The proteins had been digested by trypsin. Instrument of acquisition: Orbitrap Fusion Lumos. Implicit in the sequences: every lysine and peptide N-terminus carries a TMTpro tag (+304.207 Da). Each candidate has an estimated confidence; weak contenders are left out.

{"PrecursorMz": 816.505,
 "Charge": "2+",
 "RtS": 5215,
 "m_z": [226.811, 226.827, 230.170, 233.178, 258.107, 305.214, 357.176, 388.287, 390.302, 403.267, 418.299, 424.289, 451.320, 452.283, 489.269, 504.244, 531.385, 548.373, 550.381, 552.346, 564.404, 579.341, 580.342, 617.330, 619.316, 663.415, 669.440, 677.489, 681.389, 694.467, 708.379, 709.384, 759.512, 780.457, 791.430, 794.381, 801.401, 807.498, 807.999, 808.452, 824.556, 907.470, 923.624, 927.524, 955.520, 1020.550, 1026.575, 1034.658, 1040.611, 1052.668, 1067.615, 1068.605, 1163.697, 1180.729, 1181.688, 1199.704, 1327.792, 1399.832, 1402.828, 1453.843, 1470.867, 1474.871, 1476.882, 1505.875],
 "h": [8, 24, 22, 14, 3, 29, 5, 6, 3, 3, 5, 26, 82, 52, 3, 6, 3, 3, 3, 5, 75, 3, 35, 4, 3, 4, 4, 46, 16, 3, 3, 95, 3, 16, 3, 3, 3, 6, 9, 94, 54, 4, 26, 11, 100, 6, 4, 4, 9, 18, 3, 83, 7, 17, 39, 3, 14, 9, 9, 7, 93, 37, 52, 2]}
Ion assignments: {"451.32": "y1 +K", "564.40": "y2 +L", "677.49": "y3 +I", "824.56": "y4 +F", "923.62": "y5 +V", "1052.67": "y6 +E", "1180.73": "y7 +Q", "452.28": "b1 +F", "580.34": "b2 +Q", "709.38": "b3 +E", "808.45": "b4 +V", "955.52": "b5 +F", "1068.61": "b6 +I", "1181.69": "b7 +L", "1034.66": "y6-H2O", "791.43": "b4-NH3", "424.29": "a1", "552.35": "a2", "681.39": "a3", "780.46": "a4", "927.52": "a5", "1040.61": "a6", "807.50": "precursor-H2O++", "808.00": "precursor-NH3++", "258.11": "QE internal", "357.18": "QEV internal", "489.27": "EVFI internal", "504.24": "QEVF internal", "305.21": "cleaved tag"}
Top candidate: FQEVFILK 0.99
Modifications: only the fixed ones
Molecular formula: C67[13C]14H128N12[15N]4O18
Share of listed intensity explained: 72%
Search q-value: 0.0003
Measured neutral mass: 1630.995 Da